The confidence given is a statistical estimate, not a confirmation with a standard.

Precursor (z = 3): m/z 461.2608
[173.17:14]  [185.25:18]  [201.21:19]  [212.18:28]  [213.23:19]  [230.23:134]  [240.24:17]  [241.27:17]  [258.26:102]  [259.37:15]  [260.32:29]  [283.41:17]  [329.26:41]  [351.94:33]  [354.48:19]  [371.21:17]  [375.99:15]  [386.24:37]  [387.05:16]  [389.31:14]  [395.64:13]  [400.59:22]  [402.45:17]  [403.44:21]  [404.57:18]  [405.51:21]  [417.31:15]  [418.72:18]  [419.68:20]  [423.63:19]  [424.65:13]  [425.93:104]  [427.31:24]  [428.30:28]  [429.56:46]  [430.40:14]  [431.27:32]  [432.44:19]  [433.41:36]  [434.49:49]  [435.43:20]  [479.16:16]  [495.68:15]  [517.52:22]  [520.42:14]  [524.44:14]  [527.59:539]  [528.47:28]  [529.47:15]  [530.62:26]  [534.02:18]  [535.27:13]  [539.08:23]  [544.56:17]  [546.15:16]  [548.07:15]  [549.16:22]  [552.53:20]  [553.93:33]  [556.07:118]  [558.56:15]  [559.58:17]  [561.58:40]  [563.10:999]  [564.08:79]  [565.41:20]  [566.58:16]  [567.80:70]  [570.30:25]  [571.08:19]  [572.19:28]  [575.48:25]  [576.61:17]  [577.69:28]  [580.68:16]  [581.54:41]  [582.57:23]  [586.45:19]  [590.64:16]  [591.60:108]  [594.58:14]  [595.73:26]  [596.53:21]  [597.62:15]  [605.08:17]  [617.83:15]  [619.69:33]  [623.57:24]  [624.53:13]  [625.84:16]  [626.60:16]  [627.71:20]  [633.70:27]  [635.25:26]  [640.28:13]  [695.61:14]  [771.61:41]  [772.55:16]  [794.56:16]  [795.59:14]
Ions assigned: y2 at 260.32, y5 at 575.48, y7 at 771.61, y10^2 at 527.59, y11^2 at 563.10, b2 at 258.26, b3 at 329.26, a2 at 230.23, y7 iso1 at 772.55
Suggested sequence: (cam)-SLAPGKPVDAEIK
Posterior probability: 85%
Alternatives: nothing close
Modified residues: carbamidomethylation on the N-terminus | Elemental formula: C61H104N16O20 | Monoisotopic mass: 1380.7613 Da | Error: -0.5 ppm | Cleavages seen: 5 of 12 | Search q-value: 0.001 | Taxon: Drosophila melanogaster | Observed mass: 1380.761 Da | Order not shown by the fragments: S1-L2, P4-K6, P7-V8, D9-E11, I12-K13

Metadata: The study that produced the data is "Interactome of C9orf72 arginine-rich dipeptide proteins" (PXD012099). The analysed material came from Drosophila melanogaster. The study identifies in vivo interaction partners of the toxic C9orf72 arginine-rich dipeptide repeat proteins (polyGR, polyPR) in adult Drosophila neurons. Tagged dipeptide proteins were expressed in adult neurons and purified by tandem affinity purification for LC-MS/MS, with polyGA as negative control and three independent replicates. Recorded for this sample: material: brain (adult neurons); genotype: elavGS-driven polyPR (90-100 repeats) with GSTAP tag; treatment: bait: polyPR; extract: tandem affinity purification (GSTAP). The peptides result from digestion with trypsin. Instrument: LTQ Orbitrap Velos, CID. Expect fragment mass errors of up to 0.5 m/z.